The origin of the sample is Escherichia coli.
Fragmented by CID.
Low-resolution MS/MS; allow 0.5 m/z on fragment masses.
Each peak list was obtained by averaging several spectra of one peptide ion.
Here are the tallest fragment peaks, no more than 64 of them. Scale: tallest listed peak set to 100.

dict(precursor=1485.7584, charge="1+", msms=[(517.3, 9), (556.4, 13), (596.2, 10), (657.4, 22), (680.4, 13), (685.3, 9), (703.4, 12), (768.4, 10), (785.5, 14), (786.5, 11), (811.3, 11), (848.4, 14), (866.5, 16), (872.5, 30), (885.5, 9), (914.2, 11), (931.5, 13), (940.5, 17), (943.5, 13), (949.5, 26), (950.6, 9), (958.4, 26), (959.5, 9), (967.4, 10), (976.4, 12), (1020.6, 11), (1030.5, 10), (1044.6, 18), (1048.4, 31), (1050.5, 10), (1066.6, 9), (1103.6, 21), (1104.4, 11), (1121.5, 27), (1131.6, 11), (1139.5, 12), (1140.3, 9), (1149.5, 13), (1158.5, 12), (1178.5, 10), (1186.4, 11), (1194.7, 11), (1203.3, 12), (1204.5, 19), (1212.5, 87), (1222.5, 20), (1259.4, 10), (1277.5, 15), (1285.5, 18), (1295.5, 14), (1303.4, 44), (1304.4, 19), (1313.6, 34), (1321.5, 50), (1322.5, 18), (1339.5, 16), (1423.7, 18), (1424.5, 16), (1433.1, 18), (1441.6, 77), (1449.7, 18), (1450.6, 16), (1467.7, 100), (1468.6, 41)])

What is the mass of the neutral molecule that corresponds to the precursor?
The calculation (m/z − 1.00728) × 1 returns 1484.751 Da.

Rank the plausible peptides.
TATPATASQFYTVK
Probability: 99%

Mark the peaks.
ion	m/z
y5+	657.4
y6-NH3+	768.4
y6+	785.5
y7+	872.5
y8+	943.5
b10-H2O+	958.4
b10-H2O+ M+1	959.5
y9+	1044.6
b11-H2O+	1121.5
b11+	1139.5
b11+ M+1	1140.3
y11-H2O+	1194.7
a12+ or y11+	1212.5
y12+	1313.6
precursor-H2O+	1467.7